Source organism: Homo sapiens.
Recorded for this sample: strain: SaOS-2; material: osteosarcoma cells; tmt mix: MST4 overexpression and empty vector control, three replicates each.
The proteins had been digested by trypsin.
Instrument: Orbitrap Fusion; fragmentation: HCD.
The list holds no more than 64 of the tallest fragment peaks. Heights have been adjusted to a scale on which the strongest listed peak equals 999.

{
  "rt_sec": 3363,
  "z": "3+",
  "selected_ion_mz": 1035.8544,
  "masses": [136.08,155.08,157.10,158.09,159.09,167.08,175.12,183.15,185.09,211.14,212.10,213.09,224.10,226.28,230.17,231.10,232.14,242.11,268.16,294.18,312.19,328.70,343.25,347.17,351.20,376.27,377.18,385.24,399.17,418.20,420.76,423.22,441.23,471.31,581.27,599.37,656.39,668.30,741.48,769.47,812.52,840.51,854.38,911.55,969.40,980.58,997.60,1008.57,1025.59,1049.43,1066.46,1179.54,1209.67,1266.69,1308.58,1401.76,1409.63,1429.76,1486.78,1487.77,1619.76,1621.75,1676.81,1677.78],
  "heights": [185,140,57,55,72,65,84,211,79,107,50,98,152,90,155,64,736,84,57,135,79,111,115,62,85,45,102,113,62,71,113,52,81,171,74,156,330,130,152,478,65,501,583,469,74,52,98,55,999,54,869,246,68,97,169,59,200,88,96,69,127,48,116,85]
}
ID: (tmt)-LQQGLAANPSGYGPLTELPDWSYADGR
How sure: confident
Chemical formula: C136[13C]4H210N35[15N]O44
Mass error: +0.2 ppm
Order not shown by the fragments: P9-S10, P14-L15
Fragment matches: {"y1": 175.12, "y2": 232.14, "y3": 347.17, "y4": 418.20, "y5": 581.27, "y6": 668.30, "y7": 854.38, "y8": 969.40, "y9": 1066.46, "y10": 1179.54, "y11": 1308.58, "y12": 1409.63, "y14": 1619.76, "b1": 343.25, "b2": 471.31, "b3": 599.37, "b4": 656.39, "b5": 769.47, "b6": 840.51, "b7": 911.55, "b8": 1025.59, "b10": 1209.67, "b11": 1266.69, "b12": 1429.76, "b13": 1486.78, "y1-NH3": 158.09, "y9-NH3": 1049.43, "b8-NH3": 1008.57, "a5": 741.48, "a6": 812.52, "a8": 997.60, "a12": 1401.76, "internal GP": 155.08, "internal PS-CO": 157.10, "internal PS-H2O": 167.08, "internal PL-CO": 183.15, "internal PS": 185.09, "internal PL": 211.14, "internal NP": 212.10, "internal PD": 213.09, "internal PSG-H2O": 224.10, "internal TE": 231.10, "internal PSG": 242.11, "internal GPL": 268.16, "internal PLT-H2O": 294.18, "internal PLT": 312.19, "internal PDW": 399.17, "internal PLTE": 441.23, "Imm-Y": 136.08, "Imm-W": 159.09, "whole tag": 230.17}